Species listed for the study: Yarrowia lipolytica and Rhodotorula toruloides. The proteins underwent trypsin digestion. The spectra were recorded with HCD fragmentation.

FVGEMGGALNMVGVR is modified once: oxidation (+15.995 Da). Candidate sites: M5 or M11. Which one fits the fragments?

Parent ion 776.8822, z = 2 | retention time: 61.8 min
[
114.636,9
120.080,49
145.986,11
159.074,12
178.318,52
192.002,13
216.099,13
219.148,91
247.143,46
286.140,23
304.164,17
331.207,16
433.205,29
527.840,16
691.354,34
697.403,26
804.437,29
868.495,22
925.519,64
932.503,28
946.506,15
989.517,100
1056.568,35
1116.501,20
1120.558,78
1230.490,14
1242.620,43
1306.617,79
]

The site that agrees with y_6 at 691.354, y_7 at 804.437 and y_10 at 989.517 is M11 and not M5. Assigned site M11: FVGEMGGALNM[Oxidation]VGVR.

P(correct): 0.99
Ions assigned:
120.080: imm(F)
219.148: a_2
247.143: b_2
286.140: internal VGE
304.164: b_3
331.207: y_3
433.205: b_4
691.354: y_6
804.437: y_7
868.495: y_9-CH4SO
925.519: y_10-CH4SO
932.503: y_9
989.517: y_10
1120.558: y_11
1242.620: y_13-CH4SO
1306.617: y_13